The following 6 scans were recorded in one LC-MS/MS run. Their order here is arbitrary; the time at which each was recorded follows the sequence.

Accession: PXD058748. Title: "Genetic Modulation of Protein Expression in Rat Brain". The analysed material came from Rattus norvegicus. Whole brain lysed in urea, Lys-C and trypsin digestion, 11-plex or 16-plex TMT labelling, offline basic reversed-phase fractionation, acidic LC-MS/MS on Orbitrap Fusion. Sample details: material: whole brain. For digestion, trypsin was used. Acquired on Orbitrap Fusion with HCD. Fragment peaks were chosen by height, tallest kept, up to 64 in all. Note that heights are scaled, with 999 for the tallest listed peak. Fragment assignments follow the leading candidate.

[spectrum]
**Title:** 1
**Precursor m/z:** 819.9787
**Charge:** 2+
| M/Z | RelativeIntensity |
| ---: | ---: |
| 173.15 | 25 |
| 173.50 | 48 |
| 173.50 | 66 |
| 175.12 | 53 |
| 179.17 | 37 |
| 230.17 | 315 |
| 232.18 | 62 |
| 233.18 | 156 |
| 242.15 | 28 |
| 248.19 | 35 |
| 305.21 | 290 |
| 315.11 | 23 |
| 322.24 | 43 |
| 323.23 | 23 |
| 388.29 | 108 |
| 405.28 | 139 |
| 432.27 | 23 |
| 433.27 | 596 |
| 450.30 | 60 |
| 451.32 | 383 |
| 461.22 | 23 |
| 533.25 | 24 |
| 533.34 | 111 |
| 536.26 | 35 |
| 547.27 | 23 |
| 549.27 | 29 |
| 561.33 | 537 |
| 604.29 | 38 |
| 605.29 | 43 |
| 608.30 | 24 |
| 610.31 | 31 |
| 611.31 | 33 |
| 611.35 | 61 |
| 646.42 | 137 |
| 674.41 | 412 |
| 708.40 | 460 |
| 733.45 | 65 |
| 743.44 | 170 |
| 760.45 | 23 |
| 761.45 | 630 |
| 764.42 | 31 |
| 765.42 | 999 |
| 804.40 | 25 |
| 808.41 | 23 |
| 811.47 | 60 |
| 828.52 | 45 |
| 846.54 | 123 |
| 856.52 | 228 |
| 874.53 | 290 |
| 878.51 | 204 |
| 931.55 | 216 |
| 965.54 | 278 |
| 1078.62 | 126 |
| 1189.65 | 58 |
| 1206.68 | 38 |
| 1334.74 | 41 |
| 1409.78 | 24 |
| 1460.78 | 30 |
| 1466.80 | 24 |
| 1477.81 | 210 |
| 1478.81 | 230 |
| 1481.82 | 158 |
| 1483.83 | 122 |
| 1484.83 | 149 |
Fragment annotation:
- 242.15: int QL
- 305.21: tag ion
- 315.11: int GPC[Carbamidomethyl]
- 405.28: a1+
- 433.27: b1+
- 451.32: y1+
- 533.34: a2+
- 561.33: b2+
- 611.35: y2+
- 646.42: a3+
- 674.41: b3+
- 708.40: y3+
- 733.45: a4+
- 743.44: b4-H2O+
- 761.45: b4+
- 765.42: y4+
- 811.47: precursor-NH3++
- 846.54: a5+
- 856.52: b5-H2O+
- 874.53: b5+
- 878.51: y5+
- 931.55: b6+
- 965.54: y6+
- 1078.62: y7+
- 1189.65: y8-NH3+
- 1206.68: y8+
ID: [TMTpro]-QQLSIGPC[Carbamidomethyl]K[TMTpro]
Confidence: 99%
tR = 38.5 min

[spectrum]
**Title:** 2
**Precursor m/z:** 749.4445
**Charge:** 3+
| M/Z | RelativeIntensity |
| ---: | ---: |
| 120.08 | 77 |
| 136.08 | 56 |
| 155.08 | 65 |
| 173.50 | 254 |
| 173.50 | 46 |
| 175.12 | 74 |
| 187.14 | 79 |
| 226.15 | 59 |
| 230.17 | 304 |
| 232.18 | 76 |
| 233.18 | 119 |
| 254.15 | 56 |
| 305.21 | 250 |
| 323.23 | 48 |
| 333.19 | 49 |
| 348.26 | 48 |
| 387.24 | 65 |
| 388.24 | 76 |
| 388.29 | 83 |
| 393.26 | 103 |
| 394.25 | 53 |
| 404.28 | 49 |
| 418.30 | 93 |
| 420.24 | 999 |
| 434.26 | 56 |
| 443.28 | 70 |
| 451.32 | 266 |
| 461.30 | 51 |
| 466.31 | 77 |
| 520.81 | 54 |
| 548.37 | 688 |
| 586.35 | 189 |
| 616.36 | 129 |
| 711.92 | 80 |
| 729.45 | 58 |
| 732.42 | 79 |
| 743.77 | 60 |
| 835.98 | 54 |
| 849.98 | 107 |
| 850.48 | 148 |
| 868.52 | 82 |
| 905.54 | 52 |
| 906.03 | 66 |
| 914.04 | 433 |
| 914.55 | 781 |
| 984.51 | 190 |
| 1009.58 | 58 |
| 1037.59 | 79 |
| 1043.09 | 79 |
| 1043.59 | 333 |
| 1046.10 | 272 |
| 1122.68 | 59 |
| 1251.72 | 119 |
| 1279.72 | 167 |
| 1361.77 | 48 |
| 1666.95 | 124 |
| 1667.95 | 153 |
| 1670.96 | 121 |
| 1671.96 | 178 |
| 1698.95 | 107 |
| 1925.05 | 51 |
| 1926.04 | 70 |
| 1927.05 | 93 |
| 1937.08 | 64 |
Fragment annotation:
- 120.08: immonium F
- 254.15: int PGV
- 305.21: tag ion
- 420.24: b1+
- 443.28: b5++
- 451.32: y1+
- 466.31: int PVLR
- 548.37: y2+
- 616.36: b3+
- 711.92: b11++
- 729.45: b4+
- 743.77: precursor-NH3+++
- 849.98: b13++
- 850.48: b13++ iso1
- 868.52: b5-NH3+
- 905.54: y14-NH3++
- 906.03: y14-NH3++ iso1
- 914.04: y14++
- 914.55: y14++ iso1
- 1361.77: y10+
- 1670.96: a13+
- 1671.96: a13+ iso1
- 1698.95: b13+
ID: [TMTpro]-DPVLRPGVLGNFEPK[TMTpro]
Confidence: 99%
tR = 69.4 min

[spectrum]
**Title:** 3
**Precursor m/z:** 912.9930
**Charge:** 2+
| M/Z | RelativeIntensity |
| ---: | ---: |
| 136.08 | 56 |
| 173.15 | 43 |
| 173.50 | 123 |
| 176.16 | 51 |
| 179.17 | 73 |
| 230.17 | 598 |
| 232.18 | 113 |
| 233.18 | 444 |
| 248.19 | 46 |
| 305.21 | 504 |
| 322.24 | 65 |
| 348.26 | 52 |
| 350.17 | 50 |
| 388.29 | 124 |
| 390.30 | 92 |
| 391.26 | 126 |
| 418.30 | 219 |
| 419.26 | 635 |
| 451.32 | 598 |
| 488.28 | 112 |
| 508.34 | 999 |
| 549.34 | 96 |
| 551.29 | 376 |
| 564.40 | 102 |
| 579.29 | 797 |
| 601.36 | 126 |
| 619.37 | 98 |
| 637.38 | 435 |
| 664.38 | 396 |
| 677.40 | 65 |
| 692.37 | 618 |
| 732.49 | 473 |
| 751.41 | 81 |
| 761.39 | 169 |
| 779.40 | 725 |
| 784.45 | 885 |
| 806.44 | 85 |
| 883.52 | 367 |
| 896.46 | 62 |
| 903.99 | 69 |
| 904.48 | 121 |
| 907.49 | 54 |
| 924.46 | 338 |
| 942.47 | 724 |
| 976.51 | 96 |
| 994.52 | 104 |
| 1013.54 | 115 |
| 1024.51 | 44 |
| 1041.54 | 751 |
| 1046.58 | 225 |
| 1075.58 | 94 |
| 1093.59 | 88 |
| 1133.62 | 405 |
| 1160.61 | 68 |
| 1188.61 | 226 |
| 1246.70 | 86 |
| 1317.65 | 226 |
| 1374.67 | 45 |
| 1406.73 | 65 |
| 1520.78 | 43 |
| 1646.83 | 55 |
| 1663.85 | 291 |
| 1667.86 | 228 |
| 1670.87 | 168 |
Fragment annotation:
- 136.08: immonium Y
- 305.21: tag ion
- 350.17: int SYV
- 391.26: a1+
- 419.26: b1+
- 451.32: y1+
- 508.34: y2+
- 551.29: a2+
- 579.29: b2+
- 619.37: y3-H2O+
- 637.38: y3+
- 664.38: a3+
- 692.37: b3+
- 751.41: a4+
- 761.39: b4-H2O+
- 779.40: b4+
- 784.45: y4+
- 883.52: y5+
- 903.99: precursor-H2O++
- 904.48: precursor-NH3++
- 924.46: b5-H2O+
- 942.47: b5+
- 1013.54: a6+
- 1024.51: b6-NH3+
- 1041.54: b6+
- 1046.58: y6+
- 1133.62: y7+
- 1160.61: a7+
- 1188.61: b7+
- 1246.70: y8+
- 1317.65: b8+
- 1374.67: b9+
- 1406.73: y9+
ID: [TMTpro]-NC[Carbamidomethyl]ISYVFEGK[TMTpro]
Confidence: 99%
tR = 62.8 min

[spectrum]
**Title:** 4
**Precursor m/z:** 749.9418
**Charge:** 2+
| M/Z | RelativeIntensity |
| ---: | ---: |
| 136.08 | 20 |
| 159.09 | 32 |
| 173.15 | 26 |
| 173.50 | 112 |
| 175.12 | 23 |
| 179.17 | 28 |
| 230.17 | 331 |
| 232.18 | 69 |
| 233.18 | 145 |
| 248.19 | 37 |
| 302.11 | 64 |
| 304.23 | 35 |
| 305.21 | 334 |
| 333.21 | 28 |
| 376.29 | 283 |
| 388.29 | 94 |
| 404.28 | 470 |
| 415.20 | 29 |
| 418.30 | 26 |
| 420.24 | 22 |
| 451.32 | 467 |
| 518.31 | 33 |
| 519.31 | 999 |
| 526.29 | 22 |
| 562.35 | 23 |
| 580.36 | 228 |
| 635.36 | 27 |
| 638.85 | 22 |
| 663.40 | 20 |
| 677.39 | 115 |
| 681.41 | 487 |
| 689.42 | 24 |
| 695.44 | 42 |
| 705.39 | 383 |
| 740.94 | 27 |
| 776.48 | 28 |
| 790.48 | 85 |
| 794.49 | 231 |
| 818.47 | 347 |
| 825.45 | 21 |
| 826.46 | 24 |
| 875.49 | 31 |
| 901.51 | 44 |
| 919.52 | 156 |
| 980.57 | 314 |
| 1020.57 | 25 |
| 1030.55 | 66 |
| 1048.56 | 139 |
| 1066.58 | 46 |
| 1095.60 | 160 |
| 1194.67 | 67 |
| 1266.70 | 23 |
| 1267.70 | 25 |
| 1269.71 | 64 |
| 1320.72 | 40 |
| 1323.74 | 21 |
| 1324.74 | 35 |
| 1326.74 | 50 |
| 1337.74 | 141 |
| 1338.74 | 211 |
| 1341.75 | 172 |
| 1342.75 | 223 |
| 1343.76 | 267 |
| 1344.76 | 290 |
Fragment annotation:
- 159.09: immonium W
- 302.11: int DW
- 305.21: tag ion
- 376.29: a1+
- 404.28: b1+
- 415.20: int DWL
- 451.32: y1+
- 519.31: b2+
- 562.35: y2-H2O+
- 580.36: y2+
- 663.40: y3-H2O+
- 677.39: a3+
- 681.41: y3+
- 705.39: b3+
- 740.94: precursor-H2O++
- 776.48: y4-H2O+
- 790.48: a4+
- 794.49: y4+
- 818.47: b4+
- 901.51: b5-H2O+
- 919.52: b5+
- 980.57: y5+
- 1020.57: a6+
- 1030.55: b6-H2O+
- 1048.56: b6+
- 1095.60: y6+
ID: [TMTpro]-VDWLTEK[TMTpro]
Confidence: 99%
tR = 64.3 min

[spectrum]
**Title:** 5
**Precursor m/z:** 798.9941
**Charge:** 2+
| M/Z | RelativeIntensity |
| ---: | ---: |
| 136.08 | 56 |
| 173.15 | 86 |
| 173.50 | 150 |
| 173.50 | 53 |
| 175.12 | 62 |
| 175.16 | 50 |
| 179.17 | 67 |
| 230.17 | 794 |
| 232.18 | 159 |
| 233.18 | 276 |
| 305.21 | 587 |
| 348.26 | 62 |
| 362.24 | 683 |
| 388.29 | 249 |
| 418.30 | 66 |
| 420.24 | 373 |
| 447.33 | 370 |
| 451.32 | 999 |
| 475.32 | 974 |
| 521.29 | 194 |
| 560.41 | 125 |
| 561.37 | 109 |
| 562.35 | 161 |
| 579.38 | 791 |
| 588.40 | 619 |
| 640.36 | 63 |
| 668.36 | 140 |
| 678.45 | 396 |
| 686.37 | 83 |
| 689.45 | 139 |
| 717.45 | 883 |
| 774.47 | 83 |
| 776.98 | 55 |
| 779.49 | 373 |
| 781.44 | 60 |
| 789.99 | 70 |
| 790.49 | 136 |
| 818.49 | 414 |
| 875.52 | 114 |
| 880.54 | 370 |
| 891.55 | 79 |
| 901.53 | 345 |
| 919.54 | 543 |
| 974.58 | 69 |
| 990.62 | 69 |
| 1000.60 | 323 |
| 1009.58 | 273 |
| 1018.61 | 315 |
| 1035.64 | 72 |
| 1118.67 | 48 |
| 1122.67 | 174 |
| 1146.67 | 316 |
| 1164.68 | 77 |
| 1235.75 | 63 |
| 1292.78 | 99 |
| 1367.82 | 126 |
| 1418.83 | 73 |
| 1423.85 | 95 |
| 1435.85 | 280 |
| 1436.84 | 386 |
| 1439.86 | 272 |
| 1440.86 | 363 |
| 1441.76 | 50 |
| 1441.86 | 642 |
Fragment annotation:
- 305.21: tag ion
- 362.24: b1+
- 447.33: a2+
- 451.32: y1+
- 475.32: b2+
- 560.41: a3+
- 561.37: y2-H2O+
- 562.35: y2-NH3+
- 579.38: y2+
- 588.40: b3+
- 678.45: y3+
- 689.45: a4+
- 717.45: b4+
- 779.49: y4+
- 789.99: precursor-H2O++
- 818.49: b5+
- 880.54: y5+
- 891.55: a6+
- 901.53: b6-H2O+
- 919.54: b6+
- 990.62: a7+
- 1000.60: b7-H2O+
- 1009.58: y6+
- 1018.61: b7+
- 1118.67: a8+
- 1122.67: y7+
- 1146.67: b8+
- 1235.75: y8+
ID: [TMTpro]-GLLETTVQK[TMTpro]
Confidence: 99%
tR = 50.2 min

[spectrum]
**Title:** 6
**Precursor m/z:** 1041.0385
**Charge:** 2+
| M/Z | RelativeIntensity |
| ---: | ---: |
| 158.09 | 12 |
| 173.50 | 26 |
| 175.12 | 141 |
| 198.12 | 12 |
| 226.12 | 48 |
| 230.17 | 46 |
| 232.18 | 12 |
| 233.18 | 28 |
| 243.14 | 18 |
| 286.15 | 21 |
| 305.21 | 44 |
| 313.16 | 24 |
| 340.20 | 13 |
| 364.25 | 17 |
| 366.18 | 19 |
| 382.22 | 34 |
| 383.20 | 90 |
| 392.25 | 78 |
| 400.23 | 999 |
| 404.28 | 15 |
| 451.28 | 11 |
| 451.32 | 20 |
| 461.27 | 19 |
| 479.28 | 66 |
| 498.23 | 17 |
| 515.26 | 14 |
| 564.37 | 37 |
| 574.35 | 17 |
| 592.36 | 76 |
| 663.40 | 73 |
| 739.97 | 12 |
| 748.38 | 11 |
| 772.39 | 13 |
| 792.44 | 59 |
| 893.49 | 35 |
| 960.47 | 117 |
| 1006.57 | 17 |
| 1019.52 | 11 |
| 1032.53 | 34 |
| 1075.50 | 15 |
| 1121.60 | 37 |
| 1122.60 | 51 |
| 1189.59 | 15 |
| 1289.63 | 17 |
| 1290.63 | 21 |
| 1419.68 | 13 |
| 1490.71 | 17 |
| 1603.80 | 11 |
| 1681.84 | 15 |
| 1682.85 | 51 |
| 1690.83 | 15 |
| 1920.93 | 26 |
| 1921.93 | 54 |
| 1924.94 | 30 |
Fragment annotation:
- 158.09: y1-NH3+
- 175.12: y1+
- 198.12: int PQ-CO
- 226.12: int PQ
- 286.15: y2-NH3+
- 305.21: tag ion
- 364.25: a1+
- 382.22: y3-H2O+
- 383.20: y3-NH3+
- 392.25: b1+
- 400.23: y3+
- 451.28: a2+
- 461.27: b2-H2O+
- 479.28: b2+
- 498.23: y4-NH3+
- 515.26: y4+
- 564.37: a3+
- 574.35: b3-H2O+
- 592.36: b3+
- 663.40: b4+
- 772.39: y7+
- 792.44: b5+
- 893.49: b6+
- 960.47: y9+
- 1006.57: b7+
- 1032.53: precursor-NH3++
- 1075.50: y10+
- 1121.60: b8+
- 1122.60: b8+ iso1
- 1289.63: y12+
- 1290.63: y12+ iso1
- 1681.84: b14+
ID: [TMTpro]-SSLAETLDSTGSLDPQR
Confidence: 99%
tR = 56.0 min